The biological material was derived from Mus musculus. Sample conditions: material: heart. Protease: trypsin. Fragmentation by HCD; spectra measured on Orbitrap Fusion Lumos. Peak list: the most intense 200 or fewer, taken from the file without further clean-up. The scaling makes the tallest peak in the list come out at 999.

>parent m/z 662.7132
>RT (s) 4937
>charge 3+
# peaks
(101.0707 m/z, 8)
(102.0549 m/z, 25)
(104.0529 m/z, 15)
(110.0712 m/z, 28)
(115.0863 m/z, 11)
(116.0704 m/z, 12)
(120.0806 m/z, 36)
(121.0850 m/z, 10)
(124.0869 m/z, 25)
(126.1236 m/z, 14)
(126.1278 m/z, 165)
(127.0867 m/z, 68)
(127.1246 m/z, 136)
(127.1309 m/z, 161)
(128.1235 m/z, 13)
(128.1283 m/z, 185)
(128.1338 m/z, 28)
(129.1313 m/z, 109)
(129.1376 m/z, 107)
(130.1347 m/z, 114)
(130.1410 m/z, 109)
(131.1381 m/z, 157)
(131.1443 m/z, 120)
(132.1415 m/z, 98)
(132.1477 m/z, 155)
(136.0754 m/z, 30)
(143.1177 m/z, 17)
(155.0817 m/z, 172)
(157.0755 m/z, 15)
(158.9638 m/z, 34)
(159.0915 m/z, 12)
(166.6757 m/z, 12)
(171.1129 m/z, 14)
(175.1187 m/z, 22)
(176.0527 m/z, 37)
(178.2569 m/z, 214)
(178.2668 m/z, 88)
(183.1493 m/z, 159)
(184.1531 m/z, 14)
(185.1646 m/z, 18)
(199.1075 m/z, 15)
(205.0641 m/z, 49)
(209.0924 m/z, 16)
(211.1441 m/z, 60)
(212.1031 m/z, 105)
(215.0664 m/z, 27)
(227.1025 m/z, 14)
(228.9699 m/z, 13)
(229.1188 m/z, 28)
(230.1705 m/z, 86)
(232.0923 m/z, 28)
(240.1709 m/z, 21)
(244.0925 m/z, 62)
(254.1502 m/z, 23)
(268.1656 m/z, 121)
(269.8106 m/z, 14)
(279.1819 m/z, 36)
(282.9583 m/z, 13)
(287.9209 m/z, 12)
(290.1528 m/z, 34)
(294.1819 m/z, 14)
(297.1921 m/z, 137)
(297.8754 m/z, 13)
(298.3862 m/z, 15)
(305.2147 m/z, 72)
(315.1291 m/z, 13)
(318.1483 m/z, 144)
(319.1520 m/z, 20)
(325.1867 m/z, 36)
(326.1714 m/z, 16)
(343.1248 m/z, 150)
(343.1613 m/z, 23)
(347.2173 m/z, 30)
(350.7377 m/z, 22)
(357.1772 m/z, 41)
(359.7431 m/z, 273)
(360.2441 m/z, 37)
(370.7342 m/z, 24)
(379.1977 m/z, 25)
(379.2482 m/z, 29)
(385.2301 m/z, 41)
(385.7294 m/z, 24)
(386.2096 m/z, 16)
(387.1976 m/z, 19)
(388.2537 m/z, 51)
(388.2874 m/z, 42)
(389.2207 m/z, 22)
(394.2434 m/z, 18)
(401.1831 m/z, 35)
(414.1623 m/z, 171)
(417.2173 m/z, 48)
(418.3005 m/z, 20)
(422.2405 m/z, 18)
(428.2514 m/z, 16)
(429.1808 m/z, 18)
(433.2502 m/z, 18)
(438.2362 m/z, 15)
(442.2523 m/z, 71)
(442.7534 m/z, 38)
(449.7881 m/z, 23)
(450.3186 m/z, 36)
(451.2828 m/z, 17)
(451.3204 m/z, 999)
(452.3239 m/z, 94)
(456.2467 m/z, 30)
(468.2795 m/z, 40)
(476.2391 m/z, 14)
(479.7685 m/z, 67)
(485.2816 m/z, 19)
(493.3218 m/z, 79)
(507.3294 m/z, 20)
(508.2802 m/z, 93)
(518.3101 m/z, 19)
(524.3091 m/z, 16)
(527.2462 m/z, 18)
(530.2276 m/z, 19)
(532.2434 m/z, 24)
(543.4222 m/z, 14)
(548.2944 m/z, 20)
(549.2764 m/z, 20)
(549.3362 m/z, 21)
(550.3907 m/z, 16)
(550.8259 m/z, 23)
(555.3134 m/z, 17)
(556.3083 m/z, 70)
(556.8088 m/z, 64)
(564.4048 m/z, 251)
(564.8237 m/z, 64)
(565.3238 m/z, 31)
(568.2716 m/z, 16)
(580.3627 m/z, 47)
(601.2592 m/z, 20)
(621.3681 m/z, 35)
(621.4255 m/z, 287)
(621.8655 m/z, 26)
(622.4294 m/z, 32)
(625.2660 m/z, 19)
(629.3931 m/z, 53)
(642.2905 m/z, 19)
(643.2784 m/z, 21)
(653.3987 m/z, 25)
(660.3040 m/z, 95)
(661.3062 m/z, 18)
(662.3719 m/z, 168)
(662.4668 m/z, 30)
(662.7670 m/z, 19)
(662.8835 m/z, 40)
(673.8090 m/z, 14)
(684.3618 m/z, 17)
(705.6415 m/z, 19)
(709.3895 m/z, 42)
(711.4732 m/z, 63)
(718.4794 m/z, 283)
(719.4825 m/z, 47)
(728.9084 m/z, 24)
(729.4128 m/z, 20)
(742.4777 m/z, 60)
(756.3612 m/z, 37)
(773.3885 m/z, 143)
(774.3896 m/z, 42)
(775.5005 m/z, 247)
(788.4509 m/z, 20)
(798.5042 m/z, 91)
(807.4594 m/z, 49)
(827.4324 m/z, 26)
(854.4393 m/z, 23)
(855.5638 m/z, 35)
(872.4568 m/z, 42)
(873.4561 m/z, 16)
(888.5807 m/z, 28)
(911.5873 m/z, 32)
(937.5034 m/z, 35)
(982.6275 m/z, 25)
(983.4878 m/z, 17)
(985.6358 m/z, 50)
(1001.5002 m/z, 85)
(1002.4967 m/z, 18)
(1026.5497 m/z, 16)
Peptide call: M(ox)GLVDQLVEPLGPGIK(tmtpro) (0.99)
Mods: oxidation on M1 and a TMTpro tag on K16; Elemental formula: C83[13C]7H153N19[15N]2O26S; Precursor error: -0.7 ppm; Intensity explained: 65%; Protein: Trifunctional enzyme subunit alpha, mitochondrial (Hadha, Q8BMS1); Position in protein: 215-230; Species: Mus musculus; Measured neutral mass: 1985.118 Da; Order taken from the database: M1-G2
Annotation: 101.0707 immonium Q, 102.0549 immonium E, 104.0529 immonium M, 126.1236 tag reporter, 126.1278 tag reporter, 127.0867 GP-CO internal, 127.1246 tag reporter, 127.1309 tag reporter, 128.1235 tag reporter, 128.1283 tag reporter, 128.1338 tag reporter, 129.1313 tag reporter, 129.1376 tag reporter, 130.1347 tag reporter, 130.1410 tag reporter, 131.1381 tag reporter, 131.1443 tag reporter, 132.1415 tag reporter, 132.1477 tag reporter, 143.1177 GL-CO internal, 155.0817 GP internal, 171.1129 GL internal, 183.1493 PL-CO internal, 184.1531 PL-CO internal 13C, 199.1075 EP-CO internal, 205.0641 b2, 209.0924 EP-H2O internal, 211.1441 PL internal, 212.1031 GPG internal, 227.1025 EP internal, 229.1188 VE internal, 244.0925 DQ internal, 254.1502 b3-CH4SO, 268.1656 PLG internal, 290.1528 a3, 305.2147 whole tag, 318.1483 b3, 319.1520 b3 13C, 325.1867 LGPG internal, 326.1714 VEP internal, 343.1613 VDQ internal, 357.1772 DQL internal, 359.7431 y4++, 360.2441 y4++ 13C, 388.2537 y5++, 389.2207 a4, 417.2173 b4, 422.2405 PLGPG internal, 451.3204 y1, 452.3239 y1 13C, 456.2467 LVDQ internal, 493.3218 y7++, 532.2434 b5, 549.3362 y8-NH3++, 564.4048 y2, 621.4255 y3, 622.4294 y3 13C, 642.2905 b6-H2O, 643.2784 b6-NH3, 660.3040 b6, 661.3062 b6 13C, 709.3895 b7-CH4SO, 718.4794 y4, 719.4825 y4 13C, 756.3612 b7-NH3, 773.3885 b7, 774.3896 b7 13C, 775.5005 y5, 854.4393 b8-H2O, 872.4568 b8, 873.4561 b8 13C, 888.5807 y6, 937.5034 b9-CH4SO, 983.4878 b9-H2O, 985.6358 y7, 1001.5002 b9, 1002.4967 b9 13C